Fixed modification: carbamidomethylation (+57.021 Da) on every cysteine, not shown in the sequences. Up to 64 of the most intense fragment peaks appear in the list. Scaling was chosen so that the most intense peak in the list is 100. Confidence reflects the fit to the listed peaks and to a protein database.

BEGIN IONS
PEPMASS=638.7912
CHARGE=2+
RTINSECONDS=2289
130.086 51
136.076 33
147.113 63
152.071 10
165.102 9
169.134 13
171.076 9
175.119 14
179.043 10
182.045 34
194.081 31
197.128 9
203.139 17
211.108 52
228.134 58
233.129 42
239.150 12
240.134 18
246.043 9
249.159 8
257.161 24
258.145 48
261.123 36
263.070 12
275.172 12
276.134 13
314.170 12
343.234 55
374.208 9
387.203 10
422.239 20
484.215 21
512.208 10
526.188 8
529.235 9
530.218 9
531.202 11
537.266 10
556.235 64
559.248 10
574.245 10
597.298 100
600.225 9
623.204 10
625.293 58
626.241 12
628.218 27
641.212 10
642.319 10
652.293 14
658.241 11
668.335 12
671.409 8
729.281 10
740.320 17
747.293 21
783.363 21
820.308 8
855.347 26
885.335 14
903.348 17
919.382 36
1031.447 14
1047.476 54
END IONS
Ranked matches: no confident match

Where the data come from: Organism of origin: Equus caballus. Experimental condition: material: synovial fluid; health: osteochondrosis; extract: ProteoMiner low-abundance protein enrichment, on-bead tryptic digest. The digesting enzyme was trypsin. Instrument | Q Exactive.